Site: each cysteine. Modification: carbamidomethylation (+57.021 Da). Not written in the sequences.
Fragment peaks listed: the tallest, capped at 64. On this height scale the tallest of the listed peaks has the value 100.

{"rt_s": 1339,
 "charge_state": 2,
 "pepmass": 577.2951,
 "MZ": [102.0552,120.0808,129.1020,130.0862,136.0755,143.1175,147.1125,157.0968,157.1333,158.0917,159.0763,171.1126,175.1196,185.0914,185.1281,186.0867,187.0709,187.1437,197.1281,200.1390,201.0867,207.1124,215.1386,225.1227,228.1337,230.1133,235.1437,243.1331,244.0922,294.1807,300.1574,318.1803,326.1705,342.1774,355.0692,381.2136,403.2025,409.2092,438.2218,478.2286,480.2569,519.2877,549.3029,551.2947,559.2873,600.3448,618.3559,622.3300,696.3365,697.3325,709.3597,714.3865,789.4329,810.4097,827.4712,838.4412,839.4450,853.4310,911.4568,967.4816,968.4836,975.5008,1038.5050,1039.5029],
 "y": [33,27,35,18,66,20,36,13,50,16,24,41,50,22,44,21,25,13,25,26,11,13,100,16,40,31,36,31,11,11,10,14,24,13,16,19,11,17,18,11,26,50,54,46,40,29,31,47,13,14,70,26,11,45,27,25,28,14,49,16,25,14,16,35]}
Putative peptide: ELTTSAASFAR (very high)
Theoretical neutral mass: 1152.5775 Da; Precursor mass error: -1.6 ppm; Share of listed intensity explained: 34%; Bond coverage: 7 of 10; Residues the ladder does not order: E1-L2, S8-A10
Peak labels:
mz,ion
102.0552,a1+
120.0808,immonium F
158.0917,y1-NH3+
175.1196,y1+
215.1386,a2+
225.1227,b2-H2O+
230.1133,internal SAA
243.1331,b2+
326.1705,b3-H2O+
480.2569,y4+
551.2947,y5+
622.3300,y6+
709.3597,y7+
810.4097,y8+
911.4568,y9+
Probable second peptide in the scan: LAEGYVGSSLR [z=2] - b2+ 185.1281, y5+ 519.2877, y6+ 618.3559, y8+ 838.4412, y9+ 967.4816

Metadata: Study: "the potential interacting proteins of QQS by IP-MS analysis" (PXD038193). organism=Arabidopsis thaliana. Conditions of this sample: material: anthers; time: flower stage 12-15; genotype: QQS overexpression (35S:QQS-GFP); extract: anti-GFP immunoprecipitation. Cleaved with trypsin. The fragmentation method was HCD, and the measurements were made on LTQ.